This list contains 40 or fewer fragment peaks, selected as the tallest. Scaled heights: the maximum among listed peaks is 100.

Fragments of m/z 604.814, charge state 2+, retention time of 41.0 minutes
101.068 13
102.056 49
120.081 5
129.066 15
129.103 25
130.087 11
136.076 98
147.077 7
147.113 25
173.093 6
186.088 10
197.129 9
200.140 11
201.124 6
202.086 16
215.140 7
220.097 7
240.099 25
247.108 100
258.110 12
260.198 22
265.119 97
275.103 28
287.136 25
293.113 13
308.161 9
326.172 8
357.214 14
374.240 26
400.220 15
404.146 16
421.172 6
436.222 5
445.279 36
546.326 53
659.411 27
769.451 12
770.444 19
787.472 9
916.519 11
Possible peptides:
1) EYEQLTANLK (confidence 0.99)
Modifications: none
Theoretical neutral mass: 1207.6085 Da
Bond coverage: 8 of 9
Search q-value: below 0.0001
Observed mass: 1207.613 Da
Residues whose order the peaks leave open: E1-Y2
Marked peaks:
| m/z | ion |
|---|---|
| 147.11 | y1 |
| 260.20 | y2 |
| 374.24 | y3 |
| 445.28 | y4 |
| 546.33 | y5 |
| 659.41 | y6 |
| 787.47 | y7 |
| 916.52 | y8 |
| 293.11 | b2 |
| 129.10 | y1-H2O |
| 130.09 | y1-NH3 |
| 357.21 | y3-NH3 |
| 770.44 | y7-NH3 |
| 275.10 | b2-H2O |
| 404.15 | b3-H2O |
| 102.06 | a1 |
| 265.12 | a2 |
| 173.09 | internal TA |
| 186.09 | internal AN |
| 197.13 | internal LT-H2O |
| 215.14 | internal LT |
| 240.10 | internal EQ-H2O |
| 258.11 | internal EQ |
| 287.14 | internal TAN |
| 400.22 | internal LTAN |
| 421.17 | internal YEQ |
| 136.08 | Imm-Y |

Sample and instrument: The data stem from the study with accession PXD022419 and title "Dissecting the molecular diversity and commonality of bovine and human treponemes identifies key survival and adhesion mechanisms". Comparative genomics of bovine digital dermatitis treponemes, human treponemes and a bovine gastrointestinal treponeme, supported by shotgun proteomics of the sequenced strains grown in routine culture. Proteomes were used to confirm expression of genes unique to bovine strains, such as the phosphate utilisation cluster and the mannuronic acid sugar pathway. Experimental condition: material: cell pellet. Cleavage enzyme: trypsin. The mass spectrometer used for acquisition was Q Exactive.